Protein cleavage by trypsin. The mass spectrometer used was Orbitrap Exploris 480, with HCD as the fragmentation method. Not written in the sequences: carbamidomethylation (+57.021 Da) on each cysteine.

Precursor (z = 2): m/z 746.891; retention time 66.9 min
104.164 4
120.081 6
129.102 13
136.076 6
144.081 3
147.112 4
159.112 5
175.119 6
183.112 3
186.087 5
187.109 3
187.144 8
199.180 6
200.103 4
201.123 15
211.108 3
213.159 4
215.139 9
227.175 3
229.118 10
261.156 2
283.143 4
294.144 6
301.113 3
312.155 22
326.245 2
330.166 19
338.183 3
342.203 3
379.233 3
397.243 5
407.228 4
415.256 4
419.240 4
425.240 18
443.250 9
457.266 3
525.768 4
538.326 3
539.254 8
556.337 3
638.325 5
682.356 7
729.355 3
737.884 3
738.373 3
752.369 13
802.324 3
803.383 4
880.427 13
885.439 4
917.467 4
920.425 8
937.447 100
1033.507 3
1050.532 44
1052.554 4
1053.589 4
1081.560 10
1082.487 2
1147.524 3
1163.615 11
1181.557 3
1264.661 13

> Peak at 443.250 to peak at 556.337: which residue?
The difference is 113.087, which corresponds to leucine or isoleucine (L/I), residue mass 113.084.

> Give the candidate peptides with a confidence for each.
EVTLLGQNVNSYR
Match probability: 99%
Runners-up: none close

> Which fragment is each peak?
136.076  immonium Y
175.119  y1
186.087  internal GQ
187.144  internal TL-28
199.180  internal LL-28
201.123  a2
211.108  b2-18
215.139  internal TL
227.175  internal LL
229.118  b2
312.155  b3-18
330.166  b3
338.183  y2
415.256  a4
425.240  b4-18
443.250  b4
525.768  y9^2+
538.326  b5-18
539.254  y4
556.337  b5
638.325  y5
737.884  p-18^2+
738.373  p-17^2+
752.369  y6
880.427  y7
920.425  y8-17
937.447  y8
1033.507  y9-17
1050.532  y9
1163.615  y10
1264.661  y11

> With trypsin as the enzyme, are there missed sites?
Zero missed sites.

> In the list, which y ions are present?
y1, y2, y4, y5, y6, y7, y8, y9, y10 and y11.